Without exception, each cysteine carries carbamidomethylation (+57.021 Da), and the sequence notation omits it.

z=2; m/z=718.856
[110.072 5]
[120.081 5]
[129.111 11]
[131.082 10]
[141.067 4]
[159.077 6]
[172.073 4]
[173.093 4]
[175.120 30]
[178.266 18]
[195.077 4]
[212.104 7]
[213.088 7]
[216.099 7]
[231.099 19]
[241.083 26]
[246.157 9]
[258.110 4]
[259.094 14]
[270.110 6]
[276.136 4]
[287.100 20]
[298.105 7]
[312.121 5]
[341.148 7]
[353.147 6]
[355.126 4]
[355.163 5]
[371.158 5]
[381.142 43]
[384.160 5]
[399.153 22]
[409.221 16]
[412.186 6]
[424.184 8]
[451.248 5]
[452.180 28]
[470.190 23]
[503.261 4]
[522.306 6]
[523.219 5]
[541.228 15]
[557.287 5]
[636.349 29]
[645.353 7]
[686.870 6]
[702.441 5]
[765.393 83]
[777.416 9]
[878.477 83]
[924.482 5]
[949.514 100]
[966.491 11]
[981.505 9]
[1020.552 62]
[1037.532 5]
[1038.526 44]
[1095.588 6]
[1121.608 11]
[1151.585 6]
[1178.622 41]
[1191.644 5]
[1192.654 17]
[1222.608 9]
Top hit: EEGTAAIENLYAR
Estimated confidence: 99%
Molecular formula: C61H97N17O23 | Monoisotopic mass: 1435.6943 Da | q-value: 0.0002 | Source protein: Succinyl-diaminopimelate desuccinylase (dapE, Q2KD47) | Neutral mass: 1435.697 Da
Assigned peaks: 175.120 [y1], 246.157 [y2], 409.221 [y3], 522.306 [y4], 636.349 [y5], 765.393 [y6], 878.477 [y7], 949.514 [y8], 1020.552 [y9], 1121.608 [y10], 1178.622 [y11], 259.094 [b2], 241.083 [b2-H2O], 298.105 [b3-H2O], 399.153 [b4-H2O], 470.190 [b5-H2O], 541.228 [b6-H2O], 231.099 [a2], 131.082 [GT-CO internal], 141.067 [GT-H2O internal], 159.077 [GT internal], 173.093 [TA internal]

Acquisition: Organism of origin: Rhizobium etli CFN 42. Sample conditions: strain: CFN42; material: bacteroids from root nodules; setting: symbiosis with Phaseolus vulgaris; time: 18 days post-inoculation. Proteolysis: trypsin. Run on LTQ, fragmented with HCD.